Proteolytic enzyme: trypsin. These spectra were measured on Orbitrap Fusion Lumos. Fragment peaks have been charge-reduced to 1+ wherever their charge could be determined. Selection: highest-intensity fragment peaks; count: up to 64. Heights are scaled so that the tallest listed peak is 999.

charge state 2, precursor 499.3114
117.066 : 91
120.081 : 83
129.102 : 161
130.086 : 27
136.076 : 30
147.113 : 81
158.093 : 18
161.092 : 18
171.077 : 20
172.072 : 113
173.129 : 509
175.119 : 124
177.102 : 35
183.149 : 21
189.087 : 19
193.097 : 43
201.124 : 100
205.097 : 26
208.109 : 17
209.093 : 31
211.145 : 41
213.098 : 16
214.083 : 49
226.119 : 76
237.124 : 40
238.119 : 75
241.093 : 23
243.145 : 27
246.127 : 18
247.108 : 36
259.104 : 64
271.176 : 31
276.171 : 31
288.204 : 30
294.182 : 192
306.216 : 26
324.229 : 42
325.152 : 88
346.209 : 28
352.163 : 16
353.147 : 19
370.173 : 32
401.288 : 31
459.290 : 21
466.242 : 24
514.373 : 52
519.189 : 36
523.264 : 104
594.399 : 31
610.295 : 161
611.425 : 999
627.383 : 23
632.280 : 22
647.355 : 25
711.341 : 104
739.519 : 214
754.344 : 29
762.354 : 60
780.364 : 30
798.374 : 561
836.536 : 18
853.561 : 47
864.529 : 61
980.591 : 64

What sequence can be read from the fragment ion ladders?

Precursor at m/z 499.3114 and 2+, hence neutral mass 996.608 Da.

The y ladder begins at 19.018 (water plus a proton) and is read from the C-terminus:
y1 175.119: +156.101 = R
y2 288.204: +113.085 = L/I
y3 401.288: +113.084 = L/I
y4 514.373: +113.085 = L/I
y5 611.425: +97.052 = P
y6 739.519: +128.094 = K
y7 853.561: +114.042 = N
From the last y ion to the intact peptide (MH+): 144.05 = S with the terminal +57.02

Peptide: (cam)-SNKPIILR | calculated mass: 996.608 Da. The masses do not tell L from I, so that choice is not read from the ladders.

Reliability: fairly high, 90%
Ion assignments:
m/z 175.119: y1
m/z 288.204: y2
m/z 401.288: y3
m/z 514.373: y4
m/z 611.425: y5
m/z 306.216: y5^2+
m/z 739.519: y6
m/z 853.561: y7
m/z 259.104: b2
m/z 158.093: y1-17
m/z 271.176: y2-17
m/z 594.399: y5-17
m/z 836.536: y7-17
m/z 241.093: b2-18
m/z 370.173: b3-17
m/z 466.242: b4-18
m/z 117.066: a1
m/z 324.229: internal-PII